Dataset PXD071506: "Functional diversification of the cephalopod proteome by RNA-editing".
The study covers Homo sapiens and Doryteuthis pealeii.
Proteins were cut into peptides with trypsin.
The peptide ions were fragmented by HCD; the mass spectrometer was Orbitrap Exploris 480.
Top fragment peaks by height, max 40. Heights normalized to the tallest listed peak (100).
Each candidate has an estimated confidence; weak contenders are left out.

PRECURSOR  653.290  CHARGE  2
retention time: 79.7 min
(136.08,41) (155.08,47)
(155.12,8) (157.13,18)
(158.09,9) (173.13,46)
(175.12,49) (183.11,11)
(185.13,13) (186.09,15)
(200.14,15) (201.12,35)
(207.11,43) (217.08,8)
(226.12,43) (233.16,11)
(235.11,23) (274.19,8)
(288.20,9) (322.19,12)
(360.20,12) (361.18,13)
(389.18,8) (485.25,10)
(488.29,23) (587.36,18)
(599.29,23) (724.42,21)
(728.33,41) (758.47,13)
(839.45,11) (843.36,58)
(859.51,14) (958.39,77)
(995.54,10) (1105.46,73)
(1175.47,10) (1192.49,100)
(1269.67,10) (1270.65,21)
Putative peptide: ISFDDENYFR
P(correct): 99%
Alternatives: none
Modifications: none | Calculated monoisotopic mass: 1304.5673 Da | Explained intensity: 64% | Bonds covered: 9 of 9 | Source protein: Kinesin-like protein unc-104 (B6RJZ4) | Neutral mass: 1304.565 Da | Order not fixed by the main ion series: none
Interpreted peaks: 1192.49 is y9; 958.39 is y7; 1105.46 is y8; 843.36 is y6; 175.12 is y1; 173.13 is a2; 207.11 is int SF-CO; 136.08 is imm Y; 728.33 is y5; 201.12 is b2; 235.11 is int SF; 599.29 is y4; 322.19 is y2; 183.11 is b2-H2O; 1175.47 is y9-NH3; 485.25 is y3; 158.09 is y1-NH3